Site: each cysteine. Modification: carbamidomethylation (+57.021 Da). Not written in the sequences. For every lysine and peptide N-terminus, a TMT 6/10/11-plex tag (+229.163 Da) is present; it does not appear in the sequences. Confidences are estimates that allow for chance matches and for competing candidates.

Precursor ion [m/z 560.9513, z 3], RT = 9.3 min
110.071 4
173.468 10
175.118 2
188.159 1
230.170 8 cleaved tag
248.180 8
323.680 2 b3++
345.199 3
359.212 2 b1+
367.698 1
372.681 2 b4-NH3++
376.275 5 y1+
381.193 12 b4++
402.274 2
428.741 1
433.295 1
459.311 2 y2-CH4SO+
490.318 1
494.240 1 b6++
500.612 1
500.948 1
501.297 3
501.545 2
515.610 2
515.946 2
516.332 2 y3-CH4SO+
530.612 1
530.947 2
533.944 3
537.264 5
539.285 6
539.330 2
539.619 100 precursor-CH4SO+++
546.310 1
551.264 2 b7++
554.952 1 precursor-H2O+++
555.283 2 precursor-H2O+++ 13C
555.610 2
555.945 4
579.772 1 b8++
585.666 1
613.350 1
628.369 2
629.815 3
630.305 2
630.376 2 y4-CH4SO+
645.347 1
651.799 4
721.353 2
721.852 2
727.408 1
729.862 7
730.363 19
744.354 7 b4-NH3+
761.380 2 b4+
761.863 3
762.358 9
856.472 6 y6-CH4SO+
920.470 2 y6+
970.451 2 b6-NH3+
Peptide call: EMRDPENGM(ox)K - 90%
Chemical formula: C63[13C]8H119N17[15N]2O23S2
Monoisotopic mass: 1679.8377 Da
Precursor mass error: -3.3 ppm
Matched intensity: 56%
Observed mass: 1679.832 Da
Order not shown by the fragments: M2-R3, P5-E6

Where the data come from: In terms of species, the sample is from Thermochaetoides thermophila. Experimental condition: strain: CGMCC 3.17990; material: mycelium; medium: CCM medium; time: 3 days growth; temperature: 30, 50 and 55 °C mixed in one TMT set; fraction: 5. For digestion, trypsin was used. For these measurements the instrument was Q Exactive Plus and fragmentation was done by HCD.